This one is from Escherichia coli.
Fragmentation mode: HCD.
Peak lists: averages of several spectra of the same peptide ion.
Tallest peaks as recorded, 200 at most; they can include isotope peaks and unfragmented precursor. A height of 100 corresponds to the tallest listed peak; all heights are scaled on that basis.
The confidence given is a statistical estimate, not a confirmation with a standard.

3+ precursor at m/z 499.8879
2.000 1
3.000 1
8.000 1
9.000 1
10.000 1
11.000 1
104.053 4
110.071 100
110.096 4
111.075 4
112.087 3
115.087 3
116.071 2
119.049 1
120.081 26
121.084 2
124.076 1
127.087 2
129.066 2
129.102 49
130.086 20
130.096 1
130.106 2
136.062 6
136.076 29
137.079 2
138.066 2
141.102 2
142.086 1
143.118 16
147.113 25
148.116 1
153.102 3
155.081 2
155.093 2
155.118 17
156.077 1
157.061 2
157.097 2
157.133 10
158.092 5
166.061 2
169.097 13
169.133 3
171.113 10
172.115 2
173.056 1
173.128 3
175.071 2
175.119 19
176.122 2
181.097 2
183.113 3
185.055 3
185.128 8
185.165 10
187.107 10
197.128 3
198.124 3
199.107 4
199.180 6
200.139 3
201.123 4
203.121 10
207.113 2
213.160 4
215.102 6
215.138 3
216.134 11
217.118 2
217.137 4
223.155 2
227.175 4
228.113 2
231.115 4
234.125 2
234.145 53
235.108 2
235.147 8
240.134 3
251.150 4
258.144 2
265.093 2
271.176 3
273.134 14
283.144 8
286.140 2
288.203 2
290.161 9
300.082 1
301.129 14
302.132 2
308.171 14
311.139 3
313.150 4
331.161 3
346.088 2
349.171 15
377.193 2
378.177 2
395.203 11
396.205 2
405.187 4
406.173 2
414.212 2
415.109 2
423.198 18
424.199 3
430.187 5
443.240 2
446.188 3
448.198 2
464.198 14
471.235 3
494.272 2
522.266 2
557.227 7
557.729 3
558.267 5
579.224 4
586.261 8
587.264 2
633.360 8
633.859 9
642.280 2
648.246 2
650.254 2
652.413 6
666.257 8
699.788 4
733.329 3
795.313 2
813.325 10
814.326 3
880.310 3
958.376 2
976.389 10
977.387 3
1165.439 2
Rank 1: VDGLHYFSDN(deam)DSK [near certain]
Molecular formula: C65H92N16O25; Calculated mass: 1496.6420 Da; Share of listed intensity explained: 65%; Order not shown by the fragments: G3-L4
Peaks accounted for: imm H at 110.07 | imm H 13C at 111.08 | imm F at 120.08 | imm F 13C at 121.08 | y1-H2O at 129.10 | y1-NH3 at 130.09 | y1-H2O 13C at 130.11 | imm Y at 136.08 | imm Y 13C at 137.08 | int(GL-CO) at 143.12 | y1 at 147.11 | y1 13C at 148.12 | int(GL) at 171.11 | int(GL) 13C at 172.12 | int(DG) at 173.06 | a2 at 187.11 | int(FS-CO) at 207.11 | b2 at 215.10 | y2-H2O at 216.13 | y2-NH3 at 217.12 | y2-H2O 13C at 217.14 | int(LH-CO) at 223.16 | y2 at 234.15 | int(FS) at 235.11 | y2 13C at 235.15 | int(LH) at 251.15 | int(HY-CO) at 273.13 | int(YF-CO) at 283.14 | int(DGL) at 286.14 | int(HY) at 301.13 | int(HY) 13C at 302.13 | int(GLH) at 308.17 | int(YF) at 311.14 | y3-H2O at 331.16 | int(DN(deam)D) at 346.09 | y3 at 349.17 | int(LHY) at 414.21 | int(DGLH) at 423.20 | int(DGLH) 13C at 424.20 | y4-H2O at 446.19 | int(HYF) at 448.20 | y4 at 464.20 | int(GLHY) at 471.24 | a5 at 494.27 | b5 at 522.27 | y9++ at 557.23 | y9++ 13C at 557.73 | y5 at 579.22 | y11++ at 642.28 | y6-H2O at 648.25 | y6 at 666.26 | y12++ at 699.79 | y7-H2O at 795.31 | y7 at 813.33 | y7 13C at 814.33 | y8-H2O at 958.38 | y8 at 976.39 | y8 13C at 977.39